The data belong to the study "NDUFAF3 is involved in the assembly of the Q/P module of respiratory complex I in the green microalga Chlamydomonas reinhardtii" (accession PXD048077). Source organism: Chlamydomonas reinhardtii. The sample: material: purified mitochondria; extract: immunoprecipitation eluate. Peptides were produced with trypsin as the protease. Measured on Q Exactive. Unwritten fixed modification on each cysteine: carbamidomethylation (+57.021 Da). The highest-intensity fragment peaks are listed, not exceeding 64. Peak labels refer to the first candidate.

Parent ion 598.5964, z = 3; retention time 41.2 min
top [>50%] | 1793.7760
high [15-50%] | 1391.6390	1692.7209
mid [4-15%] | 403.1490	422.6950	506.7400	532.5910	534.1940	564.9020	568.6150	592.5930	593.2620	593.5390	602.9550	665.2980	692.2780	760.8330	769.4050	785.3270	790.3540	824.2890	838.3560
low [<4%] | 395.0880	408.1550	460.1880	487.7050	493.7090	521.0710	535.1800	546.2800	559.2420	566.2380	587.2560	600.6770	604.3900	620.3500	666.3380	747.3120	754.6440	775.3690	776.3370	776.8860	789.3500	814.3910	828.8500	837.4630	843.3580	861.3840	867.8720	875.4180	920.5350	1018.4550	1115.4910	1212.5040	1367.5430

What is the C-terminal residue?
K, that is, lysine.

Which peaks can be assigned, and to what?
| m/z | ion |
|---|---|
| 403.1490 | b4 |
| 460.1880 | b8++ |
| 506.7400 | y8++ |
| 534.1940 | b5 |
| 592.5930 | precursor-H2O+++ |
| 692.2780 | b12++ |
| 760.8330 | y12++ |
| 789.3500 | y13++ |
| 838.3560 | y14-NH3++ |
| 875.4180 | y7 |
| 1391.6390 | y11 |
| 1692.7209 | y14 |
| 1793.7760 | precursor |

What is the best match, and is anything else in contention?
TN[Deamidated]GEMFTHTFSETYK, probability 0.98